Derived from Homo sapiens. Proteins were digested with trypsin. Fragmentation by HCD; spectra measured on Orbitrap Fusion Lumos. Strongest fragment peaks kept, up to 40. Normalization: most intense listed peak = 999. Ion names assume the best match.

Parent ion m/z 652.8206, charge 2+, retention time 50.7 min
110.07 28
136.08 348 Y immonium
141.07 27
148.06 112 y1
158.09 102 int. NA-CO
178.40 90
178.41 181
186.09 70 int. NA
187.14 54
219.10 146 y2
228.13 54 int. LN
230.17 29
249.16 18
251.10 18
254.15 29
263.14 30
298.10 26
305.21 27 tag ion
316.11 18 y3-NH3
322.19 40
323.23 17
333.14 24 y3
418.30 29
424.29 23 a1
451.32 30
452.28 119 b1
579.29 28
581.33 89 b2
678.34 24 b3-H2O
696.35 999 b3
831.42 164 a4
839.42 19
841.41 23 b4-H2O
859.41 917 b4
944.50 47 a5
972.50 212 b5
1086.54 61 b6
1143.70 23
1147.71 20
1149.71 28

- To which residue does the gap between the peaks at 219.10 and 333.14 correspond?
  A gap of 114.04 fits asparagine (N), residue mass 114.04.

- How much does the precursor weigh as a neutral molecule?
  1303.627 Da, found by subtracting 1.00728 from the m/z and multiplying the difference by 2.

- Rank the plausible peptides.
  #1 (tmtpro)-FEDYLNAE (confidence 99%)

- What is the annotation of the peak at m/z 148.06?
  The ion y1 gives the peak at m/z 148.06; it corresponds to the last residue (E), charge 1+.

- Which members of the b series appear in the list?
  b1, b2, b3, b4, b5 and b6.